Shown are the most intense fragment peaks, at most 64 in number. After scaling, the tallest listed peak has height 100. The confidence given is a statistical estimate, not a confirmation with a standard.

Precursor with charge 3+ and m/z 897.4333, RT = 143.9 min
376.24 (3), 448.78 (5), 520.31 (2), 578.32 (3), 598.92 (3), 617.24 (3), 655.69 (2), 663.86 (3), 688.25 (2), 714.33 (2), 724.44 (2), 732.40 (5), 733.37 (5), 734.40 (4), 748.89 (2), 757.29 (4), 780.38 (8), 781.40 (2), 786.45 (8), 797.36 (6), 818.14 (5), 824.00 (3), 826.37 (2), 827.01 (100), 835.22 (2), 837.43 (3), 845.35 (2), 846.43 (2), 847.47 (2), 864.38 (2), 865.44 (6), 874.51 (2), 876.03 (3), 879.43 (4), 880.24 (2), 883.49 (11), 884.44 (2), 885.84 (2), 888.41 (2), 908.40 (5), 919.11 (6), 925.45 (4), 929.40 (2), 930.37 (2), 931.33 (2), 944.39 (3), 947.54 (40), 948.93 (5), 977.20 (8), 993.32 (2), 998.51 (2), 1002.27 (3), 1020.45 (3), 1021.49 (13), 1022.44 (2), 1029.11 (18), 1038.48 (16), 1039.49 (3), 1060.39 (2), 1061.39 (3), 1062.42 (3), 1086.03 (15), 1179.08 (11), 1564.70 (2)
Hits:
1. GYIWNYGAIPQTWEDPGHNDK[+229.1629] (prob. 99%)
Molecular formula: C121[13C]4H173N30[15N]O36 | Error: +0.6 ppm | Share of listed intensity explained: 70% | Bonds covered: 10 of 20 | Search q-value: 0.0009 | Protein match: Inorganic pyrophosphatase (PPA1, Q15181) | Position in protein: 89-109 | Taxon: Homo sapiens | Neutral mass: 2689.278 Da | Order not shown by the fragments: G1-I3, P10-T12, W13-D15, P16-D20
Fragment matches:
| m/z | ion |
|---|---|
| 376.24 | y1 |
| 448.78 | y6++ |
| 617.24 | b5-NH3 |
| 663.86 | y9++ |
| 780.38 | b6-NH3 |
| 781.40 | b6-NH3 M+1 |
| 797.36 | b6 |
| 827.01 | y12++ |
| 837.43 | b7-NH3 |
| 879.43 | y6-NH3 |
| 880.24 | y6-NH3 M+1 |
| 883.49 | y13++ |
| 908.40 | b8-NH3 |
| 919.11 | y14++ |
| 925.45 | b8 |
| 947.54 | y15++ |
| 1021.49 | b9-NH3 |
| 1022.44 | b9-NH3 M+1 |
| 1029.11 | y16++ |
| 1038.48 | b9 |
| 1039.49 | b9 M+1 |
| 1086.03 | y17++ |
| 1179.08 | y18++ |

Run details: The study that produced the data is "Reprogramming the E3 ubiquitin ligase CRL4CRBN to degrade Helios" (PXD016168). The analysed material came from Homo sapiens. Conditions of this sample: run type: fraction series; strain: Jurkat; material: cells; health: T-cell acute lymphoblastic leukemia cell line; time: 4 hours; tmt channels: vehicle (DMSO) x3, ALV1 1 µM, ALV2 1 µM; fraction: 2. Proteolysis was carried out with trypsin. MS/MS on Orbitrap Fusion Lumos, fragmentation by CID. Fragment masses are of low resolution, good to about 0.5 m/z.